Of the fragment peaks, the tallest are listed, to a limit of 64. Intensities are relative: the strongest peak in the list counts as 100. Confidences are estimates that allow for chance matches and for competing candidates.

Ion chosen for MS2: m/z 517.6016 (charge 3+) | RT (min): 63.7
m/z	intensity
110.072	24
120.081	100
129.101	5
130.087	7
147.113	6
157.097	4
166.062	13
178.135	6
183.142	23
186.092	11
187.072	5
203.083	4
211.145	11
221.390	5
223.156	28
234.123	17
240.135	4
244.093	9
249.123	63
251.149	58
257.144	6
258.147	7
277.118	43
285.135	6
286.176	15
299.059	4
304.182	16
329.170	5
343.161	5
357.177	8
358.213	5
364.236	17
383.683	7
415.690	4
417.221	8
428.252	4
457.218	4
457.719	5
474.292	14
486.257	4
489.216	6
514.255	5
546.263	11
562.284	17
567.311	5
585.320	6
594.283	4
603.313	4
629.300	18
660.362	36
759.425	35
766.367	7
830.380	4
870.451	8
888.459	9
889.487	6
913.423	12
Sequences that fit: {"LHIPIFHM(+15.99)EAGNR": "firm, 99%"}
Modified residues: oxidation on M8
Molecular formula: C69H107N21O18S
Calculated mass: 1549.7824 Da
Error: +0.4 ppm
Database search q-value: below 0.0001
Protein's organism: Streptococcus pneumoniae
Measured neutral mass: 1549.783 Da
Ions assigned:
mz,ion
110.072,imm(H)
120.081,imm(F)
223.156,a2
251.149,b2
358.213,internal-PIF
364.236,b3
383.683,y7-64^2
415.690,y7^2
417.221,y4
457.218,y8-64^2
489.216,y8^2
546.263,y5
562.284,y10-64^2
594.283,y10^2
603.313,b10^2
629.300,y6-64
913.423,y8-64

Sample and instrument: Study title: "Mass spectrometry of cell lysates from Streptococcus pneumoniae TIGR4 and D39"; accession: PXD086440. Species in the dataset: Streptococcus pneumoniae TIGR4 and Streptococcus pneumoniae D39. Sample details: strain: TIGR4; genotype: wild type; material: cell lysate; extract: size-exclusion fractions 4-5, >10 kDa, SDS-PAGE band. The digestion used trypsin. Tandem mass spectra were obtained on Q Exactive HF.